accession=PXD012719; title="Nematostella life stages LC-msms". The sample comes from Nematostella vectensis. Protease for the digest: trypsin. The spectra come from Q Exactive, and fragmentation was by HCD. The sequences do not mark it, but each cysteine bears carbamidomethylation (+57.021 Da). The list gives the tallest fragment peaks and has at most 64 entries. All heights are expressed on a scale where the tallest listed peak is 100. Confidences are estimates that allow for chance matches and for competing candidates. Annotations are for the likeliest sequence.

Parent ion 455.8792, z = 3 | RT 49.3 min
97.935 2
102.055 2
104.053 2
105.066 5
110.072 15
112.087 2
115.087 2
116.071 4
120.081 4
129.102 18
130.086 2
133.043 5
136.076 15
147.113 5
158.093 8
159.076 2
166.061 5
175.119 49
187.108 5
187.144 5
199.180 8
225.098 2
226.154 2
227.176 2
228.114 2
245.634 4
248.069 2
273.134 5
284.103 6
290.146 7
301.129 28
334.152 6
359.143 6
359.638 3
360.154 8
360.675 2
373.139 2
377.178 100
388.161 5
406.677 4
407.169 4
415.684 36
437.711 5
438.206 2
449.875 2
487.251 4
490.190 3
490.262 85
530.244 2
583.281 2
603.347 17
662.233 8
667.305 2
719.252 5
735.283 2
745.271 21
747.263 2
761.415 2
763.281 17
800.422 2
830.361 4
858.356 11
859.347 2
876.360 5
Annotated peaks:
175.119,y1 +R
290.146,y2 +D
377.178,y3 +S
490.262,y4 +I
245.634,y4(2+)
603.347,y5 +L
761.415,y7 +GT
301.129,b2 +YH
388.161,b3 +S
662.233,b6 +CGG
763.281,b7 +T
876.360,b8 +L
158.093,y1-NH3
360.154,y3-NH3
800.422,y8-H2O
745.271,b7-H2O
373.139,b7-H2O(2+)
858.356,b8-H2O
273.134,a2
735.283,a7
449.875,prec-H2O(3+)
159.076,int GT
199.180,int LI-CO
225.098,int HS
227.176,int LI
248.069,int SC
110.072,H immonium
112.087,R-NH3 immonium
133.043,C(cam) immonium
136.076,Y immonium
Peptide call: YHSCGGTLISDR (confidence 0.99)
Modifications: only the fixed ones | Molecular formula: C56H88N18O20S | Explained intensity: 73% | Bond coverage: 9 of 11 | Organism: Nematostella vectensis | Order not shown by the fragments: Y1-H2, C4-G5